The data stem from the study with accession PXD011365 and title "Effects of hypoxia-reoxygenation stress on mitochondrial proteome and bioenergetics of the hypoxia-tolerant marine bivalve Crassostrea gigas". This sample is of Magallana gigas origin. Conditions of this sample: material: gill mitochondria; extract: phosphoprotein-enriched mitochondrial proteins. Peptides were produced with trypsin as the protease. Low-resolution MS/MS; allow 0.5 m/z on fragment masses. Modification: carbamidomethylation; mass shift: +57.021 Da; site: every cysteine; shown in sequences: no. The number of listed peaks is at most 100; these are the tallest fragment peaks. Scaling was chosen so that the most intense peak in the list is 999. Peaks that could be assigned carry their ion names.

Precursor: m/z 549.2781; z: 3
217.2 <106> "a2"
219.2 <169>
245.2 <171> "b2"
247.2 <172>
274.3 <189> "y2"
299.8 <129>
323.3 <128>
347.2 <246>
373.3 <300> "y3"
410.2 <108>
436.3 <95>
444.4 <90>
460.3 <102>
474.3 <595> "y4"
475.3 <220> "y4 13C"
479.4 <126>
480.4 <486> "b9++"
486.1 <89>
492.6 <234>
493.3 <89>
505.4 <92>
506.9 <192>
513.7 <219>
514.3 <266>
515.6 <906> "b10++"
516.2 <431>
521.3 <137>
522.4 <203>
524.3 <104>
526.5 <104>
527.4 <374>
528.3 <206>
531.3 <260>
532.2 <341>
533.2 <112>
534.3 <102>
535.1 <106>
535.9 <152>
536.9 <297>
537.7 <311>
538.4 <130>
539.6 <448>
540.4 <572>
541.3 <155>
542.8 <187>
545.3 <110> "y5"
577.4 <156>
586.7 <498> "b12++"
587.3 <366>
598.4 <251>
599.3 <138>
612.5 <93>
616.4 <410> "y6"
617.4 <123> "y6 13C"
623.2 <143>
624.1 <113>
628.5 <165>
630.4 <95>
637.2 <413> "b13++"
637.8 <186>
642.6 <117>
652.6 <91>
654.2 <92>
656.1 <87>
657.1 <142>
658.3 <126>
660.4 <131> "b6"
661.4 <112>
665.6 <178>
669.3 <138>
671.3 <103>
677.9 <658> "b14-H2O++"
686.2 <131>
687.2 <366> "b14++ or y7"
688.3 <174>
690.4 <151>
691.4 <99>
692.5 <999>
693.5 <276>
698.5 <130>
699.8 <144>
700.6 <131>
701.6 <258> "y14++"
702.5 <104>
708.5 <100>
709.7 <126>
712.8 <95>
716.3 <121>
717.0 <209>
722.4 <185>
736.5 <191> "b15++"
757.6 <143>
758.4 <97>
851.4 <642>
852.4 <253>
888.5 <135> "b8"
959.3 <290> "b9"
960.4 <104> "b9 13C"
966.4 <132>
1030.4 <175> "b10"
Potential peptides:
#1 IMADDNLDAAAATVVR | 99%
Theoretical neutral mass: 1644.8141 Da; Mass error: -1.0 ppm; Matched intensity: 32%; Bond coverage: 10 of 15; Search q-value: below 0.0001; Precursor neutral mass: 1644.812 Da; Stretches of unproven order: I1-M2, A3-N6, L7-D8